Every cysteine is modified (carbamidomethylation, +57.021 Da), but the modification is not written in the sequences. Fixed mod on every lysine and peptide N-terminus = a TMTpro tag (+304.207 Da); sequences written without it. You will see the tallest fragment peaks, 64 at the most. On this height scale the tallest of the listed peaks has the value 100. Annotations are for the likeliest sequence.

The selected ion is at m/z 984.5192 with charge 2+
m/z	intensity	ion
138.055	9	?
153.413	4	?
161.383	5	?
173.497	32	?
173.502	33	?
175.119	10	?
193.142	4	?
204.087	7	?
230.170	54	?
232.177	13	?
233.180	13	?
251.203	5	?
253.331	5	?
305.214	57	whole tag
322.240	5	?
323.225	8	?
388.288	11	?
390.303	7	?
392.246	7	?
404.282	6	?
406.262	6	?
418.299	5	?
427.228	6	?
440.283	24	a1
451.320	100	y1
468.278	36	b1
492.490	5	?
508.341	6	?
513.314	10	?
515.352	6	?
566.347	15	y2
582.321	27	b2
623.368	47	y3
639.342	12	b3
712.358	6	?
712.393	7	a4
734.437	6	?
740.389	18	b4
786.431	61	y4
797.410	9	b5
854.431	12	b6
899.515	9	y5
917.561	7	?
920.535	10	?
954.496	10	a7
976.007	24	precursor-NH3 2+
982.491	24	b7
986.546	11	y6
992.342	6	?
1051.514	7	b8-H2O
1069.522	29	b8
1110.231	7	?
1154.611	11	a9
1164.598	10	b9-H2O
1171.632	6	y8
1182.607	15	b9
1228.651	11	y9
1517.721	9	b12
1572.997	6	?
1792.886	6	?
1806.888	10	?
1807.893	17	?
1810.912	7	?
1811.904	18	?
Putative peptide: YNGTGGQSIYGDK, probability 0.99
Theoretical neutral mass: 1967.0246 Da | Precursor error: -0.4 ppm | Backbone bonds with an ion: 12 of 12 | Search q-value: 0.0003 | Measured neutral mass: 1967.024 Da

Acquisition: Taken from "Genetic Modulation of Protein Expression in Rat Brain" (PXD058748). organism=Rattus norvegicus. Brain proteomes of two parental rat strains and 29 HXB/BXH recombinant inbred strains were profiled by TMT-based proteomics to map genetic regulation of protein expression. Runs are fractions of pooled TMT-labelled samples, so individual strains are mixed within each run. The sample: material: whole brain. The digestion used trypsin. These are HCD spectra acquired on Orbitrap Fusion.